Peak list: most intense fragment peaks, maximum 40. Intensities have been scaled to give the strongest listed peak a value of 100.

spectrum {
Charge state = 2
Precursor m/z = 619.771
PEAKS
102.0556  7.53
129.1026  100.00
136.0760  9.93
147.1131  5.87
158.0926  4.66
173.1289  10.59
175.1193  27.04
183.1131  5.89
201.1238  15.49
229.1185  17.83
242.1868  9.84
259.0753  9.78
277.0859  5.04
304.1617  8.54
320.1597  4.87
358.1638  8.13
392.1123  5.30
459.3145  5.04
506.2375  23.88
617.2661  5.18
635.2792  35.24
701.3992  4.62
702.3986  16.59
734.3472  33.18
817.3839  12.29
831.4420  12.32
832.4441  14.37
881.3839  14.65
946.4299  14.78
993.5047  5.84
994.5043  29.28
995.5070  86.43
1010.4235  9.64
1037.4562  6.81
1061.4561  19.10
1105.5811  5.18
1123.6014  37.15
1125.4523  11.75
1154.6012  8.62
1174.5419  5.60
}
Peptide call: LDEM[Oxidation]VEW[Oxidation]ER
P(correct): 0.75
Close rivals: none close
Neutral mass: 1237.527 Da
What each peak is:
102.0556 → immonium E
158.0926 → y1-NH3
175.1193 → y1
201.1238 → a2
229.1185 → b2
304.1617 → y2
358.1638 → b3
392.1123 → internal DEM[Oxidation]
506.2375 → y3
617.2661 → y4-H2O
635.2792 → y4
734.3472 → y5
817.3839 → y6-CH4SO
881.3839 → y6
946.4299 → y7-CH4SO
1010.4235 → y7
1061.4561 → y8-CH4SO
1125.4523 → y8

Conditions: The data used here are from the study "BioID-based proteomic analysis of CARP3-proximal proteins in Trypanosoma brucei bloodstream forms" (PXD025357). Source species: Trypanosoma brucei. Conditions of this sample: material: cells; time: bloodstream form. Peptides were generated by digestion with trypsin. MS instrument: Q Exactive. Note that fragments of known charge are reported as if singly charged.